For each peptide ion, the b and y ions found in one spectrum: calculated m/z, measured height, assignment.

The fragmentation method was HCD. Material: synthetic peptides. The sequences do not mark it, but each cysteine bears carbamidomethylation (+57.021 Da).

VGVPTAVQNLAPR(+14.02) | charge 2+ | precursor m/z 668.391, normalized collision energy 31
157.097 5 b2
189.135 2 y1
256.166 4 b3
286.187 13 y2
357.224 12 y3
406.243 1 y7++
470.309 6 y4
492.285 2 y9++
525.303 4 b6
540.812 100 y10++
584.352 14 y5
590.346 4 y11++
712.410 30 y6
811.478 22 y7
882.516 24 y8
983.563 16 y9
1080.616 46 y10

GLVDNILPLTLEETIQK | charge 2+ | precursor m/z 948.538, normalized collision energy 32
147.113 5 y1
171.113 13 b2
270.181 8 b3
275.171 7 y2
385.208 6 b4
388.255 6 y3
489.303 13 y4
499.251 8 b5
586.332 3 y10++
612.335 22 b6
618.346 11 y5
725.419 8 b7
747.388 9 y6
860.472 7 y7
961.520 10 y8
1036.604 6 b10
1074.604 5 y9
1171.657 100 y10
1284.741 43 y11
1511.868 3 y13
1626.895 3 y14

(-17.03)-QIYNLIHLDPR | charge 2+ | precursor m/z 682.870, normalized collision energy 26
175.119 2 y1
272.172 100 y2
387.199 1 y3
500.283 1 y4
502.230 4 b4
615.314 8 b5
637.342 6 y5
728.398 1 b6
750.426 3 y6
865.457 3 b7
978.541 2 b8
1093.568 44 b9

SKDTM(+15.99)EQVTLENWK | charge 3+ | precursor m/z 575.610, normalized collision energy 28
147.113 9 y1
216.134 12 b2
331.161 5 b3
333.192 6 y2
345.184 3 y5++
354.647 12 b6++
395.708 5 y6++
418.676 23 b7++
432.209 3 b4
447.235 11 y3
468.211 6 b8++
518.734 9 b9++
576.278 100 y4
579.244 10 b5
689.362 38 y5
708.287 11 b6
755.348 2 y12++
790.409 92 y6
836.345 32 b7
889.478 26 y7
935.414 8 b8
1036.462 6 b9
1146.579 2 y9